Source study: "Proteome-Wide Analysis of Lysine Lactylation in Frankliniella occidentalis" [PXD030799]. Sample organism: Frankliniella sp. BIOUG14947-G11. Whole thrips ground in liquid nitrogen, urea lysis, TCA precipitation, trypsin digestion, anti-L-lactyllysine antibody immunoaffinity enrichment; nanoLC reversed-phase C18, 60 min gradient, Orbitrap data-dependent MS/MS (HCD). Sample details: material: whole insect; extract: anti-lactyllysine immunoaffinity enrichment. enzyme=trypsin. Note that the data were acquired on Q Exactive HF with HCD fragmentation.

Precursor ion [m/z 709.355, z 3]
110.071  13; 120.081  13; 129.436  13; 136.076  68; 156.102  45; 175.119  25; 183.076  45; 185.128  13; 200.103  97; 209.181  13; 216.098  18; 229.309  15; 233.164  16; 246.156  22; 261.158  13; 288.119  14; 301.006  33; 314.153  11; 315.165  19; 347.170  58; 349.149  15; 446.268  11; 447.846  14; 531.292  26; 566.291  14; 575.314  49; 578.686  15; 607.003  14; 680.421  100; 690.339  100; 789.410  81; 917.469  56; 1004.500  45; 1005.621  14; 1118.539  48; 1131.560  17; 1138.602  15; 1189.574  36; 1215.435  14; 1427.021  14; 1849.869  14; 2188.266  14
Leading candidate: AQFIATAAYANSQVDEK(+72.02)AR (90%)
Mods: lactylation on K17; Formula: C92H144N26O32; Calculated monoisotopic mass: 2125.0440 Da; Backbone bonds with an ion: 13 of 18; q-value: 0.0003; Order taken from the database: A1-Q2, I4-A5, T6-Y9
Matched peaks: y1 at 175.12 | y2 at 246.16 | y3 at 446.27 | y4 at 575.31 | y5 at 690.34 | y6 at 789.41 | y7 at 917.47 | y8 at 1004.50 | y9 at 1118.54 | y10 at 1189.57 | b2 at 200.10 | b3 at 347.17 | b5 at 531.29 | b2-17 at 183.08 | int IA at 185.13 | int SQ at 216.10 | int FI-28 at 233.16 | int FI at 261.16 | int SQV at 315.17 | int YAN at 349.15 | imm(F) at 120.08 | imm(Y) at 136.08